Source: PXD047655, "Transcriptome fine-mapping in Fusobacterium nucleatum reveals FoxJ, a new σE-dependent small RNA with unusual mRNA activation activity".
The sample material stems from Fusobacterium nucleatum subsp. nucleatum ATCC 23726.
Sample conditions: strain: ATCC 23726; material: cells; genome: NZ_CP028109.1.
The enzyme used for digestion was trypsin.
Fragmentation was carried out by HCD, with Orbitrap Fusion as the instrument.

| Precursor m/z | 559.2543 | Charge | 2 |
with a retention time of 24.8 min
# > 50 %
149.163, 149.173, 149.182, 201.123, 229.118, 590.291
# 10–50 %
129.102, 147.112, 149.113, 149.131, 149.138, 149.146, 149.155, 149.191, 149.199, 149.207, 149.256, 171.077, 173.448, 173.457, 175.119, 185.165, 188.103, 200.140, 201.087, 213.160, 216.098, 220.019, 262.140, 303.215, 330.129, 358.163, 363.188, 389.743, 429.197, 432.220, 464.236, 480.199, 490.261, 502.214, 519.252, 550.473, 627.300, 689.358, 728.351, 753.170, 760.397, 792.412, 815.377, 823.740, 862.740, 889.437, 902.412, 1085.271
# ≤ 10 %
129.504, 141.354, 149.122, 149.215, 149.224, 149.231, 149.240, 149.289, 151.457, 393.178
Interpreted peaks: a2 at 188.103, y8 at 902.412, y1-H2O at 129.102, y3 at 363.188, b2 at 216.098, y4 at 464.236, y2 at 262.140, y5 at 627.300, y7 at 815.377, y6 at 728.351, y1 at 147.112
Best match: NTSSTYTTDK (90%)
Modifications: none
Chemical formula: C45H72N12O21
Error: +0.5 ppm
Backbone bonds with an ion: 8 of 9
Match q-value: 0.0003
Source protein: DnaJ domain protein (HMPREF0397_1242, D5RDF7)
Protein's organism: Fusobacterium nucleatum
Residues whose order the peaks leave open: N1-T2
Likely interfering peptide: VEEAVASGNNK, charge 2, m/z 559.28; its peaks: b2 at 229.118, b3 at 358.163, b4 at 429.197, y4 at 432.220, y5 at 519.252, y6 at 590.291, y7 at 689.358, y8 at 760.397, y9 at 889.437